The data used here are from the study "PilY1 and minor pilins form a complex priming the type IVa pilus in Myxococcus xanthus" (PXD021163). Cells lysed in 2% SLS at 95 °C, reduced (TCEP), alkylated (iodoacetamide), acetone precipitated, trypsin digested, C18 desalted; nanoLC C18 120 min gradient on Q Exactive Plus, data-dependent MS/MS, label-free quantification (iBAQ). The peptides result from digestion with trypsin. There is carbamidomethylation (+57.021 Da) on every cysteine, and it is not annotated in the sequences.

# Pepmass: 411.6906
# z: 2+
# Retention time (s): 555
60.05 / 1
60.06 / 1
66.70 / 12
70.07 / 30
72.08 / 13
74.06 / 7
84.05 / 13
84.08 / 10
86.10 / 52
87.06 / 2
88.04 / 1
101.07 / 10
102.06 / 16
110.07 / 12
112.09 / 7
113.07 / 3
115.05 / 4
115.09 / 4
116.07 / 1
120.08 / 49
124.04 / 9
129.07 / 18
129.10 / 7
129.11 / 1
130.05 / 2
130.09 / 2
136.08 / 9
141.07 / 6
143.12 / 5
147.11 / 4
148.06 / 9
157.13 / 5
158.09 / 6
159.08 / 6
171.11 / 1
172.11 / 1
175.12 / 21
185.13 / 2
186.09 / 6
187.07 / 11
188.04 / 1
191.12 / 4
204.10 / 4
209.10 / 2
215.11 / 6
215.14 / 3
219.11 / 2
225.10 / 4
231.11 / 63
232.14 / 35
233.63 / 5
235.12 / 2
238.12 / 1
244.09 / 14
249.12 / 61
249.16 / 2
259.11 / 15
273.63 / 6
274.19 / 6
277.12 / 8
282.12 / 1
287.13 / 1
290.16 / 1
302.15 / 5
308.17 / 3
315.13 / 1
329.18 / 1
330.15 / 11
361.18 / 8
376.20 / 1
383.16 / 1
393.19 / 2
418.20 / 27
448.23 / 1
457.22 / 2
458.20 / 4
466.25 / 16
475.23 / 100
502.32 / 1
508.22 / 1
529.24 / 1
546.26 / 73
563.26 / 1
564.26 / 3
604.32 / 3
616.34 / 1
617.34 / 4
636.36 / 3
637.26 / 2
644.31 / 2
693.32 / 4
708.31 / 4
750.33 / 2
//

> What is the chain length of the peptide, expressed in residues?
It has 8 residues.

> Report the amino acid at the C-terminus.
It is arginine (R).

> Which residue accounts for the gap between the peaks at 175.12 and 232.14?
Difference 57.02, in line with glycine (G) (residue mass 57.02).

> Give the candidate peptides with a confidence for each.
EFAGGEGR (99%)

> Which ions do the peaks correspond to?
475.23 is y5, 546.26 is y6, 249.12 is a2, 120.08 is Imm-F, 232.14 is y2, 418.20 is y4, 175.12 is y1, 129.07 is int(AG), 102.06 is a1, 259.11 is b2-H2O, 244.09 is int(GGE), 84.05 is Imm-E-H2O, 330.15 is b3-H2O, 187.07 is int(GE), 101.07 is int(AG-CO), 277.12 is b2, 361.18 is y3, 112.09 is Imm-R-NH3, 215.11 is y2-NH3, 159.08 is int(GE-CO), 158.09 is y1-NH3, 273.63 is y6^2, 115.05 is int(GG), 191.12 is int(FA-CO), 458.20 is y5-NH3, 457.22 is y5-H2O, 87.06 is int(GG-CO), 219.11 is int(FA), 529.24 is y6-NH3, 238.12 is y5^2, 315.13 is int(AGGE), 129.11 is Imm-R